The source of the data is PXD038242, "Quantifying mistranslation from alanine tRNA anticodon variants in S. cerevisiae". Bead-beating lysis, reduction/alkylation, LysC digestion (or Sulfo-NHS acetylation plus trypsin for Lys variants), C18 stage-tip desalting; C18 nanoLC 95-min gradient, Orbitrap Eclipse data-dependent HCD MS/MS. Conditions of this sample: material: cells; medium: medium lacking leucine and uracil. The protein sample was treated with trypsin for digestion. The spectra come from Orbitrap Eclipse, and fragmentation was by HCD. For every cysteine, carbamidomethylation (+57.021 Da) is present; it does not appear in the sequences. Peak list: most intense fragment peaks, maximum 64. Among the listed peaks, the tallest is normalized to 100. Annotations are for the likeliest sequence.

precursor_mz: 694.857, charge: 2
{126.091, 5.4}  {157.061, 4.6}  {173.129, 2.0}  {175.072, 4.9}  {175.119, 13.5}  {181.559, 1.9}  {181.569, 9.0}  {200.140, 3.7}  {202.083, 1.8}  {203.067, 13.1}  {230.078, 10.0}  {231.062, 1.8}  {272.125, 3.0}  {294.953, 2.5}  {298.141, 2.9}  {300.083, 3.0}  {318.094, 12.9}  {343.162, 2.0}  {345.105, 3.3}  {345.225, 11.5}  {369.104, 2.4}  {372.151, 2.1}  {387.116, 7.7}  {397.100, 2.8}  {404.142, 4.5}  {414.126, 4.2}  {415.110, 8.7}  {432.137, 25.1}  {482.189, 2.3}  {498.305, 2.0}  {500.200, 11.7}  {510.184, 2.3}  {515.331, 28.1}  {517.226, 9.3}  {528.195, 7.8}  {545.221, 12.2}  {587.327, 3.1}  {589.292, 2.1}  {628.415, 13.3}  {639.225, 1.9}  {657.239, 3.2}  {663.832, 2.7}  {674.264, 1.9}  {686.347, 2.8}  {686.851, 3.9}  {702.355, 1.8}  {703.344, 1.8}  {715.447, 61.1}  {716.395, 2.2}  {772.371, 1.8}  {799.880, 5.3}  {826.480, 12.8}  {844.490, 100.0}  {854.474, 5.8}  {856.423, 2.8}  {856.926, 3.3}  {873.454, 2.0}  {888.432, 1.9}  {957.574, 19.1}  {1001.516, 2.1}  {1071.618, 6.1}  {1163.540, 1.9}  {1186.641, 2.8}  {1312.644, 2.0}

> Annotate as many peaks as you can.
175.119: y1 +R
345.225: y2 +K[+42.0106]
515.331: y3 +K[+42.0106]
628.415: y4 +I
715.447: y5 +S
844.490: y6 +E
957.574: y7 +I
1071.618: y8 +N
1186.641: y9 +D
203.067: b2 +SD
318.094: b3 +D
432.137: b4 +N
545.221: b5 +I
674.264: b6 +E
498.305: y3-NH3
826.480: y6-H2O
300.083: b3-H2O
414.126: b4-H2O
415.110: b4-NH3
528.195: b5-NH3
657.239: b6-NH3
175.072: a2
404.142: a4
517.226: a5
686.347: p-NH3++
202.083: int(DN-CO)
230.078: int(DN)
231.062: int(DD)
343.162: int(DNI)
345.105: int(DDN)
126.091: Imm-K(ac)-NH3
686.851: p-NH3++ isotope

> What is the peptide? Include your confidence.
SDDNIESIK[+42.0106]K[+42.0106]R, probability 90%

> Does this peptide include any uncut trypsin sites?
It has none.

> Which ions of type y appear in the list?
y1, y2, y3, y4, y5, y6, y7, y8 and y9.

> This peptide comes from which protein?
Uridylate kinase (URA6, P15700), residues 149 to 159.